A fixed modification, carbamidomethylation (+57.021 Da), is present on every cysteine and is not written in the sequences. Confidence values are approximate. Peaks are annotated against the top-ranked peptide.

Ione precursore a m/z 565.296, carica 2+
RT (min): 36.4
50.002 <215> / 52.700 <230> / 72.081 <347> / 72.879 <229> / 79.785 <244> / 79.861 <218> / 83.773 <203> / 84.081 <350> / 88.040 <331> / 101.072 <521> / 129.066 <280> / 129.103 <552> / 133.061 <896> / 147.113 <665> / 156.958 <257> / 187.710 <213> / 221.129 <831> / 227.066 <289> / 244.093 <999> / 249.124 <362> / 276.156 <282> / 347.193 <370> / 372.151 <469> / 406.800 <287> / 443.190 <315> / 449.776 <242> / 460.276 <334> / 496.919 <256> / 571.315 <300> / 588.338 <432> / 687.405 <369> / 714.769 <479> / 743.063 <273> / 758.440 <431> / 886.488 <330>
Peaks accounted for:
  147.113 y1
  276.156 y2
  347.193 y3
  460.276 y4
  588.338 y5
  687.405 y6
  758.440 y7
  886.488 y8
  244.093 b2
  372.151 b3
  443.190 b4
  129.103 y1-H2O
  571.315 y5-NH3
  227.066 b2-NH3
  88.040 a1
  72.081 Imm-V
  84.081 Imm-K-NH3
  101.072 Imm-Q
Rank 1: DQQAVQLAEK (confident)
Modified residues: none
Bonds covered: 8 of 9
Source protein: ATP synthase subunit d, mitochondrial (CNAG_07487, J9VLM0)
Location: 64-73
Protein's organism: Cryptococcus neoformans

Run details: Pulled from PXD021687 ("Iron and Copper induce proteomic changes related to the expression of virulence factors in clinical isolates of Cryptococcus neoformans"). organism=Cryptococcus neoformans VNI. Experimental condition: strain: clinical isolate 2807 (VNI); material: cytoplasmic protein extract of yeast cells; medium: minimal medium. Protein cleavage by trypsin. The mass spectrometer was Q Exactive HF.